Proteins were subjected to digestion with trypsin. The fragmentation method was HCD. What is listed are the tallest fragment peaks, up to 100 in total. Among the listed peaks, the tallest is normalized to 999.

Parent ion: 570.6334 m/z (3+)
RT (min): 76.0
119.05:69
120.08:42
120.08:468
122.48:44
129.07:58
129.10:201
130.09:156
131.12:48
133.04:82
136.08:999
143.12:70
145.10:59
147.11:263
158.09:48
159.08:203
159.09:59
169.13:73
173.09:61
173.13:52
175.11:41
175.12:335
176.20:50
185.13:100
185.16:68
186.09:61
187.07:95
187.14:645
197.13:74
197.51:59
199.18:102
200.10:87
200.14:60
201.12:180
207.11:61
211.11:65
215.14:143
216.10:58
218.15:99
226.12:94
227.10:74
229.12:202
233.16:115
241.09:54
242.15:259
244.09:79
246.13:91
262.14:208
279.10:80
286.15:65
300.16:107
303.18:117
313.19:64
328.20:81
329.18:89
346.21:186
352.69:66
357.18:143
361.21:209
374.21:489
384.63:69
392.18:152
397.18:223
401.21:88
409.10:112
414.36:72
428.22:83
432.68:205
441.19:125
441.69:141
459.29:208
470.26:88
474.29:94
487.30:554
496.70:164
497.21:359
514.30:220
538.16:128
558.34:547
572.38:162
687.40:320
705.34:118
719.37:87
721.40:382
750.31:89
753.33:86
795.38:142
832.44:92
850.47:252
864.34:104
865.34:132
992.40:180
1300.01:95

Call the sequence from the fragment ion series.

Precursor record: m/z 570.6334 | charge 3+ | neutral mass 1708.878 Da.

Series: y; read from: C-terminus; start: water plus a proton (19.018):
y1 147.11: +128.09 = K
y2 218.15: +71.04 = A
y3 346.21: +128.06 = Q
y4 459.29: +113.08 = L/I
y5 572.38: +113.09 = L/I
y6 687.40: +115.02 = D
y7 850.47: +163.07 = Y
The gap from the last y ion to the whole peptide (MH+) is 859.42, which corresponds to residues not identified by this step

Beginning at a proton (1.007), read the b ions from the N-terminus:
b ion 187.07: +186.06 = possibly W, or A + D, or E + G (order not shown)
b ion 300.16: +113.09 = L/I
b ion 428.22: +128.06 = Q

Between the cleavages of b 428.22 and y 850.47, by the precursor mass: 432.20 = residues not identified by this step

Result: (186.06 Da)LQ(432.20 Da)YDLLQAK, incomplete where a mass is shown. L = Leu or Ile.

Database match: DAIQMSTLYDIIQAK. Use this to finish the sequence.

186.06 = DA (calculated 186.064)
432.20 = MSTL (calculated 432.204)
Peptide mass: 1708.871 Da (calculated).

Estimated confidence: 0.99
Explained peaks: 129.10 [y1-H2O]; 130.09 [y1-NH3]; 136.08 [imm Y]; 147.11 [y1]; 159.08 [a2]; 187.07 [b2]; 200.14 [y2-H2O]; 201.12 [y2-NH3]; 218.15 [y2]; 300.16 [b3]; 313.19 [int(AIQ)]; 328.20 [y3-H2O]; 329.18 [y3-NH3]; 346.21 [y3]; 392.18 [int(LYD)]; 428.22 [b4]; 459.29 [y4]; 470.26 [int(DIIQ)]; 572.38 [y5]; 687.40 [y6]; 850.47 [y7]